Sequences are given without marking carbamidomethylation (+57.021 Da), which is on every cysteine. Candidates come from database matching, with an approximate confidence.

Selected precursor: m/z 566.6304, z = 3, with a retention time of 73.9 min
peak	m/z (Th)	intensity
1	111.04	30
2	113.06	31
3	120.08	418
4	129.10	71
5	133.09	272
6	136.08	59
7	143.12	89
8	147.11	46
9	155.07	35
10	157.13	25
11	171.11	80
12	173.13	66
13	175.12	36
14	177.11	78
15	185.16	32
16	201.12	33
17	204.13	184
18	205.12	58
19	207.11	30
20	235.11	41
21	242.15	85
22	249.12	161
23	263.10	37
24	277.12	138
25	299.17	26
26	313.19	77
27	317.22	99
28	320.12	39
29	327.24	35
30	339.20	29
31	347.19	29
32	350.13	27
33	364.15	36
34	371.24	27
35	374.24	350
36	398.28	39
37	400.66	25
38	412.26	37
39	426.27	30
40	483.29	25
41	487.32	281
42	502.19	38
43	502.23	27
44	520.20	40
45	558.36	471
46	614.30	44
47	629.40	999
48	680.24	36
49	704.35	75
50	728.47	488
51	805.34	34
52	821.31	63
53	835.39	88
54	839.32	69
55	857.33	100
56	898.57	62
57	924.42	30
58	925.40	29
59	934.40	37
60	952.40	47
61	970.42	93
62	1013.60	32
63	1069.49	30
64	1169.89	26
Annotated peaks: y1 147.11, y2 204.13, y3 317.22, y4 374.24, y5 487.32, y6 558.36, y7 629.40, y8 728.47, y10 898.57, y11 1013.60, b2 277.12, b3 364.15, b8 857.33, b9 970.42, b10 1069.49, y1-H2O 129.10, b5-H2O 520.20, b8-H2O 839.32, b9-H2O 952.40, a2 249.12, int. GL-CO 143.12, int. GL 171.11, int. SF-CO 207.11, int. SF 235.11, int. VAA 242.15, int. FD 263.10, int. AAIG 313.19, int. FDG 320.12, int. SFD 350.13, immonium F 120.08
First choice: FESSSFDGLVAAIGLGK
Match confidence: confident, 99%
Other candidates: none
Mods: none; Error: +1.3 ppm; Share of listed intensity explained: 75%; Residues the ladder does not order: F1-E2, S4-F6

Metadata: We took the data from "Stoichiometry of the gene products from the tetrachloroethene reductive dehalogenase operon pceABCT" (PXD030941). Digested with trypsin. The experiment used Orbitrap Exploris 480 as its mass spectrometer.